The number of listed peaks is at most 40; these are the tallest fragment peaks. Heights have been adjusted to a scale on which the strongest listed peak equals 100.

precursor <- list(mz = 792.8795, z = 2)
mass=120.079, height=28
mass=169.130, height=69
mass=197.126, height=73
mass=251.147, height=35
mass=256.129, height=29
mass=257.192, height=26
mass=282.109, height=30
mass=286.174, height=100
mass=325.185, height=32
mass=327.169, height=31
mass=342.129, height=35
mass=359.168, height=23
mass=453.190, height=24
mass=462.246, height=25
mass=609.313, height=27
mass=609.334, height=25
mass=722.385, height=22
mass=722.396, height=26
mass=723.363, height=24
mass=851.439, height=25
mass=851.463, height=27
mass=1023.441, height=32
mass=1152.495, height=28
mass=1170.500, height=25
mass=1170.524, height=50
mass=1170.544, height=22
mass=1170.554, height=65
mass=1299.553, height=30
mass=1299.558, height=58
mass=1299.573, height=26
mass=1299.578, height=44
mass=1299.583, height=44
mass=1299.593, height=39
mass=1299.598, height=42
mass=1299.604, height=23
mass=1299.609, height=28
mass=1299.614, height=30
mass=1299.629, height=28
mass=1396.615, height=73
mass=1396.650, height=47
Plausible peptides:
#1 FPNIHLETCDEPVA, probability 0.99
Formula: C70H105N17O23S
Calculated monoisotopic mass: 1583.7290 Da
Precursor error: +9.7 ppm
Share of listed intensity explained: 32%
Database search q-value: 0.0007
Protein: Calsyntenin-1 (CLSTN1, O94985)
Taxon: Homo sapiens
Observed mass: 1583.744 Da
Matched peaks:
120.079 → imm F
286.174 → y3
325.185 → internal PNI
342.129 → internal DEP
359.168 → b3
462.246 → internal PNIH
609.313 → b5
722.396 → b6
851.439 → b7
1170.524 → b10
1299.573 → b11
1396.615 → b12

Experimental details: Species of origin: Homo sapiens. Experimental condition: run type: fraction series; strain: IHW09060; material: HLA-homozygous B lymphoblastoid cells; medium: RPMI with 15% fetal bovine serum and sodium pyruvate; extract: HLA-DQ-bound peptides (SPVL3 antibody affinity eluate); fraction: RP-HPLC fraction 22. Prep note: protease digestion skipped. The measurements were made on TripleTOF 5600.